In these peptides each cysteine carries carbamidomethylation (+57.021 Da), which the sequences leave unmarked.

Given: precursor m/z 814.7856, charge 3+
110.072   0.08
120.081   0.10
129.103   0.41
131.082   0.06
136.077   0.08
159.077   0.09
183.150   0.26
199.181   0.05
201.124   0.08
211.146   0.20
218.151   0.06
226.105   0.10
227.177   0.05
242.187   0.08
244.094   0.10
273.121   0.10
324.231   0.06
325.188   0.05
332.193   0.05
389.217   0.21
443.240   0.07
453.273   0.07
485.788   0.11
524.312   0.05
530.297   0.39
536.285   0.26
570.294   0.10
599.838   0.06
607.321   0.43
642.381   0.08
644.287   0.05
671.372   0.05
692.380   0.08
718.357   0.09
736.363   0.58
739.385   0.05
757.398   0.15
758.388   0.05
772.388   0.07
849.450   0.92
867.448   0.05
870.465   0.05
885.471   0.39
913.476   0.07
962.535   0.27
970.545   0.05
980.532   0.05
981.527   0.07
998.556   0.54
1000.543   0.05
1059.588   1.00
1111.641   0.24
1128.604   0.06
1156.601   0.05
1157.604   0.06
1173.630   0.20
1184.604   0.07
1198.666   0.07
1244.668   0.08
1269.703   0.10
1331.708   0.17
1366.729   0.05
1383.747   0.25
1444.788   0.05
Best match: LKGTLEDQIISANPLLEAFGNAK
Reliability: toss-up, 50%
Other possibilities: IKGTLEDQIISANPLLEAFGNAK - toss-up, 50%
Measured neutral mass: 2441.335 Da
Explained peaks for the first candidate:
120.081 immonium F
129.103 y1-H2O
131.082 int GT-CO
159.077 int GT
183.150 int PL-CO
199.181 int II-CO
201.124 y2-NH3
211.146 int PL
218.151 y2
227.177 int II
242.187 b2
244.094 int DQ
273.121 int SAN
324.231 int PLL
325.188 int NPL
332.193 y3
389.217 y4
443.240 b8++
453.273 int PLLE
524.312 int PLLEA
530.297 y10++
536.285 y5
599.838 b11++
607.321 y6
642.381 b6
692.380 b13++
718.357 y7-H2O
736.363 y7
849.450 y8
885.471 b8
962.535 y9
981.527 b9-NH3
998.556 b9
1059.588 y10
1111.641 b10
1156.601 y11-NH3
1157.604 y11-NH3 isotope
1173.630 y11
1198.666 b11
1244.668 y12
1269.703 b12
1331.708 y13
1366.729 b13-NH3
1383.747 b13
1444.788 y14

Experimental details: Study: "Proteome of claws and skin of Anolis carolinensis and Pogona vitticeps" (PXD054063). Species listed for the study: Anolis carolinensis and Pogona vitticeps. Tissue lysed in urea/thiourea/CHAPSO/DTT at 70 °C, homogenized, reduced, alkylated, SP3 bead cleanup, trypsin/LysC digestion, SPE; nano-LC Ultimate 3000 with Orbitrap Exploris 480 and FAIMS. Proteolysis was carried out with trypsin. How were the spectra acquired? On Orbitrap Exploris 480, using HCD.